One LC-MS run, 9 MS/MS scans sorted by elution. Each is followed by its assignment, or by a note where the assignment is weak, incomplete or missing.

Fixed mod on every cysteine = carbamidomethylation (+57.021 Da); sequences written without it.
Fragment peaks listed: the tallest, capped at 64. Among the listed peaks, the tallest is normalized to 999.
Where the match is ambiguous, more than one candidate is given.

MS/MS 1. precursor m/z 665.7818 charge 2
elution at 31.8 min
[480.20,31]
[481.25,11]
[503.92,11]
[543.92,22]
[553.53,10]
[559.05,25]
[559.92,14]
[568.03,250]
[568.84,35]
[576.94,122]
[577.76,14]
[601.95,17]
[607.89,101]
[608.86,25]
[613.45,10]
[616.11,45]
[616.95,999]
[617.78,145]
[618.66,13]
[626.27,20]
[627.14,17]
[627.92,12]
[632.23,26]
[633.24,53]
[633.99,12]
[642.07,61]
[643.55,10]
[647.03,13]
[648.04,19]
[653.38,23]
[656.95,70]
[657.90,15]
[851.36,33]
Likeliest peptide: HRADS(ph)KES(ph)LK
P(correct): 90%
Formula: C48H85N17O23P2; Monoisotopic mass: 1329.5479 Da; Share of listed intensity explained: 51%; Observed mass: 1329.549 Da; Order taken from the database: H1-D4, S5-K10
Peak assignments:
m/z 480.20: b(4)
m/z 481.25: b(4)+i
m/z 543.92: b(9)-H3PO4^2
m/z 616.95: precursor-H3PO4^2
m/z 656.95: precursor-H2O^2
m/z 851.36: y(6)

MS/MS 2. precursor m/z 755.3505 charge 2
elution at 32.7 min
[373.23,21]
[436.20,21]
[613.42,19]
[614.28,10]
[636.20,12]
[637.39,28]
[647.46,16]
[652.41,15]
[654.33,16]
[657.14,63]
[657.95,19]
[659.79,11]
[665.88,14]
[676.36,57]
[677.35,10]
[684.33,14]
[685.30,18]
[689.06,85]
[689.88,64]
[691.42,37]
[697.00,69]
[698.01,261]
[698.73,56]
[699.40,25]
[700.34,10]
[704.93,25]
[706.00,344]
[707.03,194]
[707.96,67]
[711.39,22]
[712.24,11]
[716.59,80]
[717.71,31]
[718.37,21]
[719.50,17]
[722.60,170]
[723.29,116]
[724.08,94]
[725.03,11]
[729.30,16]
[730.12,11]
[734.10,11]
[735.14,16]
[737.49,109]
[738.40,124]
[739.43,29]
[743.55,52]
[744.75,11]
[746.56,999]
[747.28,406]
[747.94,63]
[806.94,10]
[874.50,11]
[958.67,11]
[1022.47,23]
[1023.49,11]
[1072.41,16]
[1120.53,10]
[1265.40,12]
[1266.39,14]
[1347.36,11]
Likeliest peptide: no peptide assigned
Observed mass: 1508.686 Da

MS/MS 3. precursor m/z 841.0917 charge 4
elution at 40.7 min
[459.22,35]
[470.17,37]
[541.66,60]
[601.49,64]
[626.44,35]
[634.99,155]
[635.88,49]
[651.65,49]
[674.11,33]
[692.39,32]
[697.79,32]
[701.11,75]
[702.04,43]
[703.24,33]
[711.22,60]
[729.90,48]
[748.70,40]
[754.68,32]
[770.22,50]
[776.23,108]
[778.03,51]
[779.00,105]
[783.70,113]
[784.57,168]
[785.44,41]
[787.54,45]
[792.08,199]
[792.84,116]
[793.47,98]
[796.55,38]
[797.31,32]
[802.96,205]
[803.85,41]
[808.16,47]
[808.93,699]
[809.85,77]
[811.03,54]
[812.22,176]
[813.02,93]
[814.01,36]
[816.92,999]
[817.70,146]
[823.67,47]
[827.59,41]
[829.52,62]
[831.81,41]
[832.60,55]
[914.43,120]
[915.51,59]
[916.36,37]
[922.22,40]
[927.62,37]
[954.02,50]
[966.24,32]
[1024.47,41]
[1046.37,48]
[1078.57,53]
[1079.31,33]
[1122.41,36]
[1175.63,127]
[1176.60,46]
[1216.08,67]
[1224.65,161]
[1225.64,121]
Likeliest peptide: KAESSPNAEPSDEGNSREHS(ph)AGSCTNFQCK
P(correct): 30%
Other contenders: KAESSPNAEPSDEGNS(ph)REHSAGSCTNFQCK [20%]; KAESSPNAEPSDEGNSREHSAGS(ph)CTNFQCK [15%]; KAESSPNAEPS(ph)DEGNSREHSAGSCTNFQCK [15%]
Same sequence; the site is what is uncertain.
Observed mass: 3360.338 Da
Peak assignments under the best match:
m/z 784.57: y(20)^3
m/z 792.08: b(16)-H2O^2
m/z 816.92: precursor-H3PO4^4
m/z 914.43: b(9)
m/z 915.51: b(9)+i
m/z 1046.37: b(20)-H3PO4^2
m/z 1175.63: y(21)-H3PO4^2
m/z 1224.65: y(21)^2

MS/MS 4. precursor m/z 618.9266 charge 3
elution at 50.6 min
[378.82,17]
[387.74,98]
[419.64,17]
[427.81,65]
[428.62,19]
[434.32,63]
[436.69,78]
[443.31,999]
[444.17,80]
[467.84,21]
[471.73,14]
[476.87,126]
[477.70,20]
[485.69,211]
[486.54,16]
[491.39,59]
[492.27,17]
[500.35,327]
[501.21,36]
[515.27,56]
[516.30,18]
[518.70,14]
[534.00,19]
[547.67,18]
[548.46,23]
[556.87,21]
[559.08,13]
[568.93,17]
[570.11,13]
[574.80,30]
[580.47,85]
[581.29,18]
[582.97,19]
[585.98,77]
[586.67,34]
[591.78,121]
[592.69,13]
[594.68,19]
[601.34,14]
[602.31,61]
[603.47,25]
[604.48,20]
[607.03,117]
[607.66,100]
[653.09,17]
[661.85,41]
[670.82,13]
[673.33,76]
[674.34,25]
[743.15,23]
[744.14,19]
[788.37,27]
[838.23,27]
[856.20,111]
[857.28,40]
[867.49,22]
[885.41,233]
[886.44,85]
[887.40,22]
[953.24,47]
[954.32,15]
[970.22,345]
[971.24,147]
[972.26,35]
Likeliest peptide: S(ph)HSS(ph)PSLNPDASPVTAK
P(correct): 55%
Other contenders: SHS(ph)S(ph)PSLNPDASPVTAK [20%]; S(ph)HS(ph)SPSLNPDASPVTAK [20%]
Same sequence; the site is what is uncertain.
Observed mass: 1853.758 Da
Peak assignments under the best match:
m/z 436.69: b(8)-H3PO4^2
m/z 443.31: y(9)^2
m/z 476.87: b(8)-H2O^2
m/z 485.69: b(8)^2 or b(9)-H3PO4^2
m/z 500.35: y(10)^2
m/z 515.27: y(5)
m/z 516.30: y(5)+i
m/z 556.87: y(11)^2
m/z 602.31: y(6)
m/z 603.47: y(6)+i
m/z 673.33: y(7)
m/z 674.34: y(7)+i
m/z 743.15: b(6)
m/z 788.37: y(8)
m/z 838.23: b(7)-H2O
m/z 856.20: b(7)
m/z 857.28: b(7)+i
m/z 885.41: y(9)
m/z 886.44: y(9)+i
m/z 953.24: b(8)-NH3
m/z 954.32: b(8)-NH3+i
m/z 970.22: b(8)
m/z 971.24: b(8)+i

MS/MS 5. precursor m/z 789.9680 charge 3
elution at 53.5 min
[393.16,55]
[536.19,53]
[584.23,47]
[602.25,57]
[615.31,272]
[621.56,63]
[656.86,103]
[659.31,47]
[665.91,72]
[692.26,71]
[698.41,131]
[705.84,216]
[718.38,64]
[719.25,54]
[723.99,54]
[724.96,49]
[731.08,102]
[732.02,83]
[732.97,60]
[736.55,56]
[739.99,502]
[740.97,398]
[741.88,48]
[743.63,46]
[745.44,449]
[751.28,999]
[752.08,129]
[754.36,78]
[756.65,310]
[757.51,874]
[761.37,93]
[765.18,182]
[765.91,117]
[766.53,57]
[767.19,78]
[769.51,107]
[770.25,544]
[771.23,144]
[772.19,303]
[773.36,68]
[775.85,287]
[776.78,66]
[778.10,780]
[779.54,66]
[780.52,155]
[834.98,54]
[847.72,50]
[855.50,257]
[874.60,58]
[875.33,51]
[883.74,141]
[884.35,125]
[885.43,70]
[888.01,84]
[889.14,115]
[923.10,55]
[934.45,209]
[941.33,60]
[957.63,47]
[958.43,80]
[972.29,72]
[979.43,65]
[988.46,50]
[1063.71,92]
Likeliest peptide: EENQTGPTTT(ph)PS(ph)DTQDLDMK
P(correct): 60%
Other contenders: EENQTGPTTT(ph)PSDT(ph)QDLDMK [30%]
Same sequence; the site is what is uncertain.
Observed mass: 2366.882 Da
Peak assignments under the best match:
m/z 393.16: y(3)
m/z 584.23: b(5)-H2O
m/z 602.25: b(5)
m/z 615.31: y(10)^2
m/z 656.86: y(11)-H3PO4^2
m/z 659.31: b(6)
m/z 705.84: y(11)^2
m/z 757.51: precursor-H3PO4^3
m/z 761.37: b(14)-H3PO4^2
m/z 834.98: y(15)-H3PO4^2
m/z 855.50: y(14)^2
m/z 883.74: y(15)^2
m/z 934.45: y(16)^2
m/z 958.43: b(9)
m/z 988.46: b(17)^2

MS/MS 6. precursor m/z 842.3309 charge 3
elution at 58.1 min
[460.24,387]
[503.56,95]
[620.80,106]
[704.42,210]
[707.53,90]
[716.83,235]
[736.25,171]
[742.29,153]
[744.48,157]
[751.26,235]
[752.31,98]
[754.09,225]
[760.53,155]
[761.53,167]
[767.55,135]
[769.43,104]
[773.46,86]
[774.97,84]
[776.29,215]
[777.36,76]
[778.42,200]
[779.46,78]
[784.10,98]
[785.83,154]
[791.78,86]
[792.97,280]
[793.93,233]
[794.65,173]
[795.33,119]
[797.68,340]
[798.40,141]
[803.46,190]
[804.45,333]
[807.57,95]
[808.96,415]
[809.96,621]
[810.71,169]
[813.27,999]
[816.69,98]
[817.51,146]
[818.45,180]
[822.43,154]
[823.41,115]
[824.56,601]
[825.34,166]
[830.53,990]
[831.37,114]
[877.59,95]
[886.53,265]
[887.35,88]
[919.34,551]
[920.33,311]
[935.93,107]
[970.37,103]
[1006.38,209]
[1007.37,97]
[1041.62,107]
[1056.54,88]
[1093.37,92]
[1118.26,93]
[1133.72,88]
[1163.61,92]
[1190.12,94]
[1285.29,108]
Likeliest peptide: ETCS(ph)PVSEGEEFSSPATNTCGAK
P(correct): 80%
Other contenders: ET(ph)CSPVSEGEEFSSPATNTCGAK [10%]
Same sequence; the site is what is uncertain.
Observed mass: 2523.971 Da
Peak assignments under the best match:
m/z 460.24: y(9)^2 or b(4)-H3PO4
m/z 620.80: y(12)^2
m/z 716.83: b(12)^2
m/z 736.25: b(6)-H2O
m/z 751.26: y(7)
m/z 752.31: y(7)+i
m/z 754.09: b(6)
m/z 760.53: b(13)^2
m/z 778.42: y(15)^2
m/z 803.46: b(15)-H3PO4^2
m/z 809.96: precursor-H3PO4^3
m/z 822.43: y(8)
m/z 886.53: y(17)^2
m/z 919.34: y(9)
m/z 920.33: y(9)+i
m/z 935.93: y(18)^2
m/z 970.37: b(8)
m/z 1006.38: y(10)
m/z 1007.37: y(10)+i
m/z 1093.37: y(11)
m/z 1285.29: b(11)

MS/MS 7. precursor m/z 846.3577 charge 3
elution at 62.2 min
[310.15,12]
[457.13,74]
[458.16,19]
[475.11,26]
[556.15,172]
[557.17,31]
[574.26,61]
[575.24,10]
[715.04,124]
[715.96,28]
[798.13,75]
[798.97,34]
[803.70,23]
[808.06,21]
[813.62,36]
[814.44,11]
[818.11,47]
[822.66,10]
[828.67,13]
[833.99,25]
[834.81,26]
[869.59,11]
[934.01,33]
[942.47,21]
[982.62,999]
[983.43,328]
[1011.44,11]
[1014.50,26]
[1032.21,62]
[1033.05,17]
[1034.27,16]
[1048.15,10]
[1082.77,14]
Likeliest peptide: (ac)-SEDTVPEAAS(ph)PPPSQGQHYFDR
P(correct): 85%
Formula: C106H154N29O42P; Monoisotopic mass: 2536.0544 Da; Share of listed intensity explained: 68%; Observed mass: 2536.051 Da; Order taken from the database: E2-T4, P6-A8, P11-R22
Peak assignments:
m/z 457.13: b(4)-H2O
m/z 458.16: b(4)-H2O+i
m/z 475.11: b(4)
m/z 556.15: b(5)-H2O
m/z 557.17: b(5)-H2O+i
m/z 574.26: b(5)
m/z 575.24: b(5)+i
m/z 715.04: y(12)^2
m/z 803.70: y(21)^3
m/z 833.99: y(14)^2
m/z 942.47: b(9)
m/z 982.62: y(17)^2
m/z 1011.44: b(10)-H3PO4
m/z 1032.21: y(18)^2

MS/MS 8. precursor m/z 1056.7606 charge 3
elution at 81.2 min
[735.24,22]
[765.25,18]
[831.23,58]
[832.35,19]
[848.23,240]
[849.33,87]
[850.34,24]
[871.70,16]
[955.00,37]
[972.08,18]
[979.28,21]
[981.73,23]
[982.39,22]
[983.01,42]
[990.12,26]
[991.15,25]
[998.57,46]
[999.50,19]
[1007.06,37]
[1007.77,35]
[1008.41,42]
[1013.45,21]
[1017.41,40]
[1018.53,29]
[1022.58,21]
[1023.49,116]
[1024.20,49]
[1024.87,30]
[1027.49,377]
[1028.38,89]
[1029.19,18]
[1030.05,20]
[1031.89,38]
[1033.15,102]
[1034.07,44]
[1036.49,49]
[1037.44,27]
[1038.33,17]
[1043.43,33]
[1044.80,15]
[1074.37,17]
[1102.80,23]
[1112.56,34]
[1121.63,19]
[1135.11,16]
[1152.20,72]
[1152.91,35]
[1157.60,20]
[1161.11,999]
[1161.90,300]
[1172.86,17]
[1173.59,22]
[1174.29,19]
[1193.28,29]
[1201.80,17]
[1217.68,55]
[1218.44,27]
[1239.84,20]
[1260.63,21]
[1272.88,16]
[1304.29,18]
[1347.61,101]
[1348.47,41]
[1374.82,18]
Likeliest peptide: NCEAPYIPEVSS(ph)PTDTSNFDVDDDCLK
P(correct): 75%
Observed mass: 3167.260 Da
Peak assignments:
m/z 735.24: b(6)
m/z 848.23: b(7)
m/z 849.33: b(7)+i
m/z 955.00: y(16)^2
m/z 979.28: y(8)
m/z 998.57: y(17)^2
m/z 1161.11: y(20)^2
m/z 1173.59: b(10)
m/z 1217.68: y(21)^2
m/z 1260.63: b(11)
m/z 1347.61: y(23)^2

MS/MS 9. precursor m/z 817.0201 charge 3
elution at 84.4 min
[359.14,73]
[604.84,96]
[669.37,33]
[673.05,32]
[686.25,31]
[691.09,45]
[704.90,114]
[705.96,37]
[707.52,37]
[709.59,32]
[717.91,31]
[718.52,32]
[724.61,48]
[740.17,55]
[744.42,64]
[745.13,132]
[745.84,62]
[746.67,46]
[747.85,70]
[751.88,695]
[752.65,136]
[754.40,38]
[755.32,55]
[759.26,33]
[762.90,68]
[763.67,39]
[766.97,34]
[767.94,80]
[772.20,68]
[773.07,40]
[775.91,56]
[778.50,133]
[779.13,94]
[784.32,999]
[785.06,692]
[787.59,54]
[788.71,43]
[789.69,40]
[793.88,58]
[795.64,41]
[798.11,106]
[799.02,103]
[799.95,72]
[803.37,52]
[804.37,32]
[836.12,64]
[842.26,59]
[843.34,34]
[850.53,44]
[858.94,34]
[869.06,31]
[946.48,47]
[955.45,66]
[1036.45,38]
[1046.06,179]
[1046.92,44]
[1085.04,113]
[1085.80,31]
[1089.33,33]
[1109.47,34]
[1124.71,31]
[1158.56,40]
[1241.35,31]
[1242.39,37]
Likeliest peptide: (pyro)-QS(ph)PS(ph)PTLEEEPGVLSDPALPDK
P(correct): 75%
Other contenders: (pyro)-QS(ph)PSPT(ph)LEEEPGVLSDPALPDK [10%]; (pyro)-QSPS(ph)PT(ph)LEEEPGVLSDPALPDK [5%]
Same sequence; the site is what is uncertain.
Observed mass: 2448.038 Da
Peak assignments under the best match:
m/z 359.14: y(3)
m/z 604.84: y(12)^2
m/z 669.37: y(13)^2
m/z 784.32: precursor-H3PO4^3
m/z 798.11: y(15)^2
m/z 842.26: y(8)
m/z 843.34: y(8)+i
m/z 955.45: y(9)
m/z 1046.06: b(19)^2
m/z 1241.35: b(10)

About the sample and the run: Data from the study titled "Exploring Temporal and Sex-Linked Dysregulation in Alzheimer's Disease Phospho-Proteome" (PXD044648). Sample organism: Mus musculus. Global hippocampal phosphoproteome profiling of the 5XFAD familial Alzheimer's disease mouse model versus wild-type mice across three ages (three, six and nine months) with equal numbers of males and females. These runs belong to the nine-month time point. Conditions of this sample: material: hippocampus; time: 9 months of age; extract: TiO2-enriched phosphopeptides. Proteins were proteolysed with trypsin. The fragmentation method was CID, and the measurements were made on LTQ Orbitrap Elite. Low-resolution MS/MS; allow 0.5 m/z on fragment masses.